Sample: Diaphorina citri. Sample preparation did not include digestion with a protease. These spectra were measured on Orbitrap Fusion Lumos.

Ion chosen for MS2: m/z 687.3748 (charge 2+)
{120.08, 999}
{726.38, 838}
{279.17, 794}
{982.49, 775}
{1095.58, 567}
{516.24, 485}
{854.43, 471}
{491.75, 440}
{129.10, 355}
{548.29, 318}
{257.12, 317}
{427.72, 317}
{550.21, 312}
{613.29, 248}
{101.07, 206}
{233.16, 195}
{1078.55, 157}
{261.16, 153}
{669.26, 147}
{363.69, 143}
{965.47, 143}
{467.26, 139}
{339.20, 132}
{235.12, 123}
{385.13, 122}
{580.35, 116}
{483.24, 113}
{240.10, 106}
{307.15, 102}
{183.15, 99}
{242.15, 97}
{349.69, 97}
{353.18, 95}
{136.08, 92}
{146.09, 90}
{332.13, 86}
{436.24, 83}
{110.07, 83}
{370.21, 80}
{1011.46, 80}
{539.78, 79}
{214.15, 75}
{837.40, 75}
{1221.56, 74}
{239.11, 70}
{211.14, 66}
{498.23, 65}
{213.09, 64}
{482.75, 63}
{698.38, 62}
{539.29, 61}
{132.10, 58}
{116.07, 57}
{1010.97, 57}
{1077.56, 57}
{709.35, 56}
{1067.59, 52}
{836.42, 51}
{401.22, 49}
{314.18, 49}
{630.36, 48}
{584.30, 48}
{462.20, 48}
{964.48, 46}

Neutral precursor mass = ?
Multiplying (m/z − 1.00728) by 2 gives a neutral mass of 1372.735 Da.

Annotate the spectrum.
101.07 = Imm-Q | 120.08 = Imm-F | 132.10 = y(1) | 183.15 = int PI-CO | 211.14 = int PI | 213.09 = int DP | 214.15 = int IQ-CO | 242.15 = int IQ | 257.12 = int QQ | 261.16 = y(2)-H2O | 279.17 = y(2) | 307.15 = b(6)²⁺ | 314.18 = b(3) | 339.20 = int PIQ | 363.69 = b(7)²⁺ | 370.21 = int IQQ | 401.22 = b(4) | 427.72 = b(8)²⁺ | 467.26 = int PIQQ | 482.75 = b(9)-H2O²⁺ | 483.24 = b(9)-NH3²⁺ | 491.75 = b(9)²⁺ | 498.23 = b(5)-H2O | 516.24 = b(5) | 539.29 = b(10)-H2O²⁺ | 539.78 = b(10)-NH3²⁺ | 548.29 = b(10)²⁺ | 580.35 = int PIQQL | 613.29 = b(6) | 698.38 = a(7) | 709.35 = b(7)-NH3 | 726.38 = b(7) | 836.42 = b(8)-H2O | 837.40 = b(8)-NH3 | 854.43 = b(8) | 964.48 = b(9)-H2O | 965.47 = b(9)-NH3 | 982.49 = b(9) | 1067.59 = a(10) | 1077.56 = b(10)-H2O | 1078.55 = b(10)-NH3 | 1095.58 = b(10)

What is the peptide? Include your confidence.
KNASDPIQQLFL (0.99)

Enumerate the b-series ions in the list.
b3, b4, b5, b6, b7, b8, b9 and b10.